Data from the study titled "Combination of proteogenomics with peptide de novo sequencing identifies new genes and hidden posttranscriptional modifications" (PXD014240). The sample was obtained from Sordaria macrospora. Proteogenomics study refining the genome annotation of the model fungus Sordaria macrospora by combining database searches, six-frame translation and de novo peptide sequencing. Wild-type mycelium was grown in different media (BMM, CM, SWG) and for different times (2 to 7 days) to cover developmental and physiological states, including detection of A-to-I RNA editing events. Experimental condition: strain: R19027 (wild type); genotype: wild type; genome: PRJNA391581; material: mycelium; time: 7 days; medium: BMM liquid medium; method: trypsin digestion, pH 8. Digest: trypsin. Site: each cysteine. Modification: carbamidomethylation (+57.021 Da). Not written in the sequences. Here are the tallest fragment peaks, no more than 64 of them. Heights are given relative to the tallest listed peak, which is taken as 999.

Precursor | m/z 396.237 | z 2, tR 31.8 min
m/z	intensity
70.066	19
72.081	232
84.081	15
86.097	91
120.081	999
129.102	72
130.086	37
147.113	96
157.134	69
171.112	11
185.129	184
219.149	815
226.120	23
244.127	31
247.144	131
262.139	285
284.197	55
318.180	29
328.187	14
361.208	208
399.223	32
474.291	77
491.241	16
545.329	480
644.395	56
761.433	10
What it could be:
  FVALVDK (99%)
Chemical formula: C38H62N8O10; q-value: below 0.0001; Protein: Protein DOM34 homolog (SMACR_09218, A0A8S8ZEQ6)
Peak identities:
72.081: V immonium
84.081: K-NH3 immonium
86.097: L/I immonium
120.081: F immonium
129.102: y1-H2O+
130.086: y1-NH3+
147.113: y1+
157.134: int. AL-CO
171.112: int. VA
185.129: int. AL
219.149: a2+
244.127: y2-H2O+
247.144: b2+
262.139: y2+
284.197: int. VAL
318.180: b3+
328.187: int. LVD
361.208: y3+
399.223: int. ALVD
474.291: y4+
545.329: y5+
644.395: y6+